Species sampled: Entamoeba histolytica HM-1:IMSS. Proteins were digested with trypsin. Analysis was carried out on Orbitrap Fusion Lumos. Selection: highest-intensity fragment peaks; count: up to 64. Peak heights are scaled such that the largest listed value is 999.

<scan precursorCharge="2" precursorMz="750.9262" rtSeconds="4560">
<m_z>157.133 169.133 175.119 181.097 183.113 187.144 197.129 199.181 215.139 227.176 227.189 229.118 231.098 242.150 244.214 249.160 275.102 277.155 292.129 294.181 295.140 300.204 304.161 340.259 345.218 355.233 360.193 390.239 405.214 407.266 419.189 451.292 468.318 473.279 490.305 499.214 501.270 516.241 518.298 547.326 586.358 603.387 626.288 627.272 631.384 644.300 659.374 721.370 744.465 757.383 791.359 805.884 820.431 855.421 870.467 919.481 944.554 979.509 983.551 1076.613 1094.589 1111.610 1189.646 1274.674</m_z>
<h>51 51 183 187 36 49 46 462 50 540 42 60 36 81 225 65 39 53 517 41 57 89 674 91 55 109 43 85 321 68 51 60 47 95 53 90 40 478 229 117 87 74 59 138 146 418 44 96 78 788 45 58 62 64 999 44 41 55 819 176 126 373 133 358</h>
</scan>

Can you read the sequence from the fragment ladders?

A neutral mass of 1499.838 Da follows from the precursor at m/z 750.9262 with charge 2+.

y ladder, starting at 19.018 for water plus a proton, read from the C-terminus:
y1 175.119: +156.101 = R
y2 304.161: +129.042 = E
y3 419.189: +115.028 = D
y4 516.241: +97.052 = P
y5 644.300: +128.059 = Q
y6 757.383: +113.083 = L/I
y7 870.467: +113.084 = L/I
y8 983.551: +113.084 = L/I
y9 1111.610: +128.059 = Q
y10 1274.674: +163.064 = Y
Mass difference, last y ion to MH+: 226.17 = a mass that would fit L/I + L/I

Starting from a proton (1.007), the b series reads from the N-terminus:
b2 227.176: +226.169 = a mass that would fit L/I + L/I
b3 390.239: +163.063 = Y
b4 518.298: +128.059 = Q
b5 631.384: +113.086 = L/I
b6 744.465: +113.081 = L/I

So far the sequence reads <226.169>YQLLLQPDER, with masses in place of the unread parts. Leu and Ile weigh the same, so both are written L.

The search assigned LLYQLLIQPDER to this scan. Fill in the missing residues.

226.169: LL, 226.168 by calculation
Calculated mass 1499.835 Da; observed 1499.838 Da.

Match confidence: high
Explained peaks:
175.119 → y1
199.181 → a2
227.176 → b2
242.150 → int. QL
249.160 → int. LY-28
277.155 → int. LY
292.129 → int. YQ
304.161 → y2
340.259 → int. LLI
355.233 → int. QLL
390.239 → b3
405.214 → int. LYQ
419.189 → y3
468.318 → int. QLLI
490.305 → a4
499.214 → y4-17
501.270 → b4-17
516.241 → y4
518.298 → b4
603.387 → a5
626.288 → y5-18
627.272 → y5-17
631.384 → b5
644.300 → y5
744.465 → b6
757.383 → y6
870.467 → y7
983.551 → y8
1094.589 → y9-17
1111.610 → y9
1274.674 → y10